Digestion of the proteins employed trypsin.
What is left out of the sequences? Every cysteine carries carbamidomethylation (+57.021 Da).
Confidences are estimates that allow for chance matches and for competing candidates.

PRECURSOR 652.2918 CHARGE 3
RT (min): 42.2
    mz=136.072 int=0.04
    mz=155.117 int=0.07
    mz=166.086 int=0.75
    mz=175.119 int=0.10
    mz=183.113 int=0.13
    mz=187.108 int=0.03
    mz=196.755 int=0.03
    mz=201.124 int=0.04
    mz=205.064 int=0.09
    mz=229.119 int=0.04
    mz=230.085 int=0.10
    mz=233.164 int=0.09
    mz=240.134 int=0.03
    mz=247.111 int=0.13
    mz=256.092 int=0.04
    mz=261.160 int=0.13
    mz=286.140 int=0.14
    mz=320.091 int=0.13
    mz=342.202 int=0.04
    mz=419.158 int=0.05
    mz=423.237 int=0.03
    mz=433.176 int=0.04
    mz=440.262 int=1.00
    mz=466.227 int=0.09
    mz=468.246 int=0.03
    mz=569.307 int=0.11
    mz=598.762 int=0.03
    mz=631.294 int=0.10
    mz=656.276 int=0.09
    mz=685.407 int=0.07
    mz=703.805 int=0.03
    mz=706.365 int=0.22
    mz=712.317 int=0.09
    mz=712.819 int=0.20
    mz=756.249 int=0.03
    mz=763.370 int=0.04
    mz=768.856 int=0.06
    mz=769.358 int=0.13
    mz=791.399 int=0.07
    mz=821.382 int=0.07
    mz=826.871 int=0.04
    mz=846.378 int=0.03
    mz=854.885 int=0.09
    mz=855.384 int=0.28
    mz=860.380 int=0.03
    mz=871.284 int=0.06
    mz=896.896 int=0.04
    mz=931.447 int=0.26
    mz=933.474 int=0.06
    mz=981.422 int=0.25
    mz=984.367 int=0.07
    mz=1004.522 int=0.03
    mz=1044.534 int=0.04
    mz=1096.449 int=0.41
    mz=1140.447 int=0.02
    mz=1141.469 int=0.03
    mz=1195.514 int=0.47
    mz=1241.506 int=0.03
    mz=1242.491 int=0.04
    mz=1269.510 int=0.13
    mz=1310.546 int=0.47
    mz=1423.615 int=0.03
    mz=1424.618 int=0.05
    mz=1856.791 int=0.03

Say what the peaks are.
- y1 +R, 175.119
- y4 +PPA, 440.262
- y5 +E, 569.307
- y6 +H, 706.365
- y7 +D, 821.382
- y8 +C, 981.422
- y9 +D, 1096.449
- y10 +V, 1195.514
- y11 +D, 1310.546
- y12 +L, 1423.615
- y12^2+, 712.317
- y13^2+ +L, 768.856
- y15^2+ +GD, 854.885
- b2 +VM[+15.9949], 247.111
- b4 +GD, 419.158
- y4-17, 423.237
- y12-17^2+, 703.805
- y15-17^2+, 846.378
- b2-64, 183.113
- b3-64, 240.134
- b5-64, 468.246
- DL-28 internal, 201.124
- M[+15.9949]G internal, 205.064
- DL internal, 229.119
- GDL internal, 286.140
- M[+15.9949]GD internal, 320.091
- DLL internal, 342.202
- M[+15.9949]GDL internal, 433.176
- y12 isotope, 1424.618

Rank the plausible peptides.
VM[+15.9949]GDLLDVDCDHEPPAR, probability 99%